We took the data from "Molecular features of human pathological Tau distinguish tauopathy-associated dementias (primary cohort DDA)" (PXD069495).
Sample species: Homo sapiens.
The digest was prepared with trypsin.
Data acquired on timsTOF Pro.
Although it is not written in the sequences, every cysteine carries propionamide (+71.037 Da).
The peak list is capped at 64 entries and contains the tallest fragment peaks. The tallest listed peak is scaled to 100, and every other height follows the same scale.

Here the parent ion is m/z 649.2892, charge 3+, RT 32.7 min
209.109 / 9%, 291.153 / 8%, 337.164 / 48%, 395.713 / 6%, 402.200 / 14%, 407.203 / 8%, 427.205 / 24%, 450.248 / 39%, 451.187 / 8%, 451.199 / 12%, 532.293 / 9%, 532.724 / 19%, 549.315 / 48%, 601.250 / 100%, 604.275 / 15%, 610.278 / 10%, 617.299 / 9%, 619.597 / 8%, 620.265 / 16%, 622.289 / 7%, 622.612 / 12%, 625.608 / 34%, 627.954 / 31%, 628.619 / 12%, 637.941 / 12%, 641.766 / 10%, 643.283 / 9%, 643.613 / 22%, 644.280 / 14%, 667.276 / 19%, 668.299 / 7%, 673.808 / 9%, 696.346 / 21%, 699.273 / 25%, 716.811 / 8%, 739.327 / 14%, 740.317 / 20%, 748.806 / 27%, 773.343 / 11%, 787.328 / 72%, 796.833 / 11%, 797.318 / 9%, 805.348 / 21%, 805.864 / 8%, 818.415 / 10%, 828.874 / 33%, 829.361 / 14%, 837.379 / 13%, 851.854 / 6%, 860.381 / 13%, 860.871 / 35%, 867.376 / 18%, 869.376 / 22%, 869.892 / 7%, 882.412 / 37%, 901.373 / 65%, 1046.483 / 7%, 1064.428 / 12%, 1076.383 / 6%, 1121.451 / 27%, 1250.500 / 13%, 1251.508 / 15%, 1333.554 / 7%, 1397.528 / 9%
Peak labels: y3 +HDR 427.205, y4 +C 601.250, y5 +W 787.328, y6 +N 901.373, y6 2+ 451.187, y7 +Y 1064.428, y7 2+ 532.724, y8 +G 1121.451, y9 +E 1250.500, y10 +M[Oxidation] 1397.528, y10 2+ 699.273, y11 2+ +V 748.806, y12 2+ +L 805.348, y13 2+ +Q 869.376, y14 3+ +H 625.608, b3 +AHQ 337.164, b4 +L 450.248, b5 +V 549.315, b6 +M[Oxidation] 696.346, b8 +EG 882.412, y10-CH4SO 2+ 667.276, y11-CH4SO 2+ 716.811, y12-CH4SO 2+ 773.343, y12-NH3 2+ 796.833, y13-CH4SO 2+ 837.379, y13-H2O 2+ 860.381, y13-NH3 2+ 860.871, b5-NH3 532.293, b8-CH4SO 818.415, p-CH4SO 3+ 627.954, p-H2O 3+ 643.283, p-NH3 3+ 643.613, y9 M+1 1251.508
Sequence: AHQLVM[Oxidation]EGYNWCHDR [almost certain, 99%]
Formula: C83H120N26O25S2
Theoretical neutral mass: 1944.8359 Da
Error: +5.0 ppm
Intensity explained: 72%
Bonds covered: 12 of 14
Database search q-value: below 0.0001
Order not shown by the fragments: H13-R15